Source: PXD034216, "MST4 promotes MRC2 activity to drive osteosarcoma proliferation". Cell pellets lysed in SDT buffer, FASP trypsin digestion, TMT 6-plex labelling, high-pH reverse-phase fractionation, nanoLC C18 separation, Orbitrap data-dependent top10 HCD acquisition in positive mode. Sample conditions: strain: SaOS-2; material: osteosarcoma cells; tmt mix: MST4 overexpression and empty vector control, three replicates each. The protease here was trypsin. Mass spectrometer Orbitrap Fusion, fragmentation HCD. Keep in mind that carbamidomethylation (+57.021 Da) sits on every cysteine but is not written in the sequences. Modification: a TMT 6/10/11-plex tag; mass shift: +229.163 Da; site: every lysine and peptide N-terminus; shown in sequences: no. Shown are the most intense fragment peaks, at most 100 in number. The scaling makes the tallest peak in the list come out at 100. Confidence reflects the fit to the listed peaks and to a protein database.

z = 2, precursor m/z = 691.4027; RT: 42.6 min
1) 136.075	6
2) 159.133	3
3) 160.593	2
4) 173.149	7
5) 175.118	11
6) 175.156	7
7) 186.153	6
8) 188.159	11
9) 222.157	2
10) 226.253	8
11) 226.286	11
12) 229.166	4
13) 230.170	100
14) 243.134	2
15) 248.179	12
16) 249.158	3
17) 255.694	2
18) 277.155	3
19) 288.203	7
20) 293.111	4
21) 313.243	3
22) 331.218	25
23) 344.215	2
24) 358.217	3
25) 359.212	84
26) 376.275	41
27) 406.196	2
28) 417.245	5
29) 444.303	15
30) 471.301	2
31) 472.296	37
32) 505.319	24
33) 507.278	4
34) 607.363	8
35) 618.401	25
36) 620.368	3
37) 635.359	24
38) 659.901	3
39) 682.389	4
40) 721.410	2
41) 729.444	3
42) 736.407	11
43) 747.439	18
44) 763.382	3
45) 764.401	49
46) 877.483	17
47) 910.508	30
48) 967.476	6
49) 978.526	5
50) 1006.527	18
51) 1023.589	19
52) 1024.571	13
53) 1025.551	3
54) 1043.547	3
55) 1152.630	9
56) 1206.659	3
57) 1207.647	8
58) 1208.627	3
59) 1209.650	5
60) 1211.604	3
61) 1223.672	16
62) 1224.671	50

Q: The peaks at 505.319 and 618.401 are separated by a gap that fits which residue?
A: Delta = 113.082; match: leucine or isoleucine (L/I) (residue mass 113.084).

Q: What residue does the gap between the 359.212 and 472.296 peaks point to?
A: Measured gap 113.084 versus residue mass 113.084: a match to leucine or isoleucine (L/I).

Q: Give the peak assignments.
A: y1 376.275, y2 505.319, y3 618.401, y4 747.439, y5 910.508, y6 1023.589, b1 359.212, b2 472.296, b3 635.359, b4 764.401, b5 877.483, b6 1006.527, a1 331.218, a2 444.303, a3 607.363, a4 736.407, a6 978.526, parent-H2O(2+) 682.389, int EL 243.134, int IY-CO 249.158, int IY 277.155, int YE 293.111, int IYE 406.196, immonium Y 136.075, cleaved tag 230.170

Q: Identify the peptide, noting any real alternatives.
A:
* EIYELEK, probability 0.99